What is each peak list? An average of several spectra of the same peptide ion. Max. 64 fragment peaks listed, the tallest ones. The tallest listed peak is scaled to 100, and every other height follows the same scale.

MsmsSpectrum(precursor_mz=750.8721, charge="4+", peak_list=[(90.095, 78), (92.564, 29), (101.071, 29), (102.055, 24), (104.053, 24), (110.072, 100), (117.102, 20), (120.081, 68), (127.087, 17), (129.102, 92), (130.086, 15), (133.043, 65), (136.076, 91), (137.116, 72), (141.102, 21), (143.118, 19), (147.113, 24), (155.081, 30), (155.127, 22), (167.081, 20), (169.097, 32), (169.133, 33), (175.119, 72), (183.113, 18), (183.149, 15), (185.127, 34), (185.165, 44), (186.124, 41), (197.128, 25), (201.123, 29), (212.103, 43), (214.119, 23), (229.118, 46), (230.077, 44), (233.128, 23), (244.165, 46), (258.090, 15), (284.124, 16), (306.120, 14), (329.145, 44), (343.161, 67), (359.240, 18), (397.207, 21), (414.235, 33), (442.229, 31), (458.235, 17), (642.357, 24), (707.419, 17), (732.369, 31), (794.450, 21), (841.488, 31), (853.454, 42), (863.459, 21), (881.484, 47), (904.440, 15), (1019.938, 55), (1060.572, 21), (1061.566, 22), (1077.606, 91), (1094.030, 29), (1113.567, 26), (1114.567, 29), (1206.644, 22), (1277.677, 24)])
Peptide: IDNVLVC[Carbamidomethyl]PNSNC[Carbamidomethyl]ISHAEPVSSSFAVRK, probability 0.90
PTMs: carbamidomethylation on C7 and carbamidomethylation on C12
Molecular formula: C127H206N38O42S2
Matched intensity: 42%
Bond coverage: 11 of 26
Protein match: Aspartate carbamoyltransferase regulatory chain (pyrI, P0A7F3)
Location: 103-129
Protein's organism: Escherichia coli
Ion assignments:
110.072	immonium H
129.102	y1-H2O
1077.606	y10
120.081	immonium F
343.161	b3
133.043	immonium C(cam)
881.484	y8
229.118	b2
329.145	internal DNV
414.235	a4
442.229	b4
1094.030	y20 2+
201.123	a2
102.055	immonium E
1277.677	y12
147.113	y1
1061.566	y10-NH3 iso1
1206.644	y11
1060.572	y10-NH3
397.207	internal AEPV
794.450	y7
707.419	y6
130.086	y1-NH3

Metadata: The biological source of the sample is Escherichia coli. Fragmented using HCD.